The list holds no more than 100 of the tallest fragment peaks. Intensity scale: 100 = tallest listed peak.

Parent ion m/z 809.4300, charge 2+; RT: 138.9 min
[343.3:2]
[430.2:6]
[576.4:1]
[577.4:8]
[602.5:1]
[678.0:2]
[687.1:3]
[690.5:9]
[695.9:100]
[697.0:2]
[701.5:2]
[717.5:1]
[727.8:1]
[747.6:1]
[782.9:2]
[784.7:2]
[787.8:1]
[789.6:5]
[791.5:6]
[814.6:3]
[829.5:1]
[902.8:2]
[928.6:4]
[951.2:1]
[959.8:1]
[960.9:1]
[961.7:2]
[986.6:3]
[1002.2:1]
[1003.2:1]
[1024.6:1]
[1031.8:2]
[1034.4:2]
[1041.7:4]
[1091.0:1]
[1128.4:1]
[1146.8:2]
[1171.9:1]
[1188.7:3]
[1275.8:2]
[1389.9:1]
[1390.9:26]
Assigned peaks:
m/z 695.9: y12(2+)
m/z 1390.9: y12
m/z 690.5: y6
m/z 577.4: y5
m/z 430.2: y4
m/z 789.6: y7
m/z 928.6: b8
m/z 1041.7: b9
m/z 1188.7: b10
m/z 687.1: y12-H2O(2+)
m/z 1031.8: y9
m/z 1146.8: y10
m/z 343.3: y3
m/z 829.5: b7
Hits:
1. NIPFDELVLFSSAR(+10) | confident, 99%
Molecular formula: C68[13C]6H114N14[15N]4O22
Monoisotopic mass: 1616.8438 Da
Protein match: Aspartate-semialdehyde dehydrogenase (asd, A0A0H3KGC8)
Location: 25-38
Protein's organism: Staphylococcus aureus
Observed mass: 1616.845 Da

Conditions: The material is from Staphylococcus aureus subsp. aureus str. Newman. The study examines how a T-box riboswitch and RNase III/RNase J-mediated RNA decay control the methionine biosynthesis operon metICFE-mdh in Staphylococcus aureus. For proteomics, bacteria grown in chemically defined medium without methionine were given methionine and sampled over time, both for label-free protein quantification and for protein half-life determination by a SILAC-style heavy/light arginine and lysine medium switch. Proteins were cut into peptides with trypsin. Fragmentation was done with CID. Fragments were measured at unit resolution, so match them within 0.5 m/z.